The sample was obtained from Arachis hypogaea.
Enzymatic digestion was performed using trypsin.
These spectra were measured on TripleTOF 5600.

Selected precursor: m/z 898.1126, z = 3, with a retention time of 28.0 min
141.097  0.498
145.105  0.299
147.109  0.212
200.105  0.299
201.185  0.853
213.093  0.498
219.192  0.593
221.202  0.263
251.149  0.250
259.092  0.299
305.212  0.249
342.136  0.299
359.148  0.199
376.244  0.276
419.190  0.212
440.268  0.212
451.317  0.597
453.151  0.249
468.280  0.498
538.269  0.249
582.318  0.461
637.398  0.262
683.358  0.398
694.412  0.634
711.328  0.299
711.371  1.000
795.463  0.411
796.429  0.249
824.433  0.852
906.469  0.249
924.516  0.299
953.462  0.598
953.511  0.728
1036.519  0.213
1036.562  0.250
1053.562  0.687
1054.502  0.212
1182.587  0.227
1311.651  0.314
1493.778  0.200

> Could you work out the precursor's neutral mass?
2691.316 Da. Working: subtract the proton mass 1.00728 from the m/z, then multiply by 3.

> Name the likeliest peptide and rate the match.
{"[iTRAQ8plex]-YNELETQEEAQEETGWK[iTRAQ8plex]": "99%"}

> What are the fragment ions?
internal AQ: 200.11
internal EE: 259.09
intact tag: 305.21
y1: 451.32
b1: 468.28
b2: 582.32
y2: 637.40
a3: 683.36
y3: 694.41
b3: 711.37
y4: 795.46
b4: 824.43
y5: 924.52
b6-H2O: 1036.52
y6: 1053.56
b7: 1182.59
b8: 1311.65

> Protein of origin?
Transmembrane 9 superfamily member (Ahy_B10g104621, A0A444X5Y2), residues 309 to 325 (other genes whose proteins hold it: 2).

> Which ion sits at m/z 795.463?
m/z 795.463 is labelled y4, which refers to the last 4 residues (TGWK), charge 1+.

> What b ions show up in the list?
b1, b2, b3, b4, b7 and b8.

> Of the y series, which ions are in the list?
y1, y2, y3, y4, y5 and y6.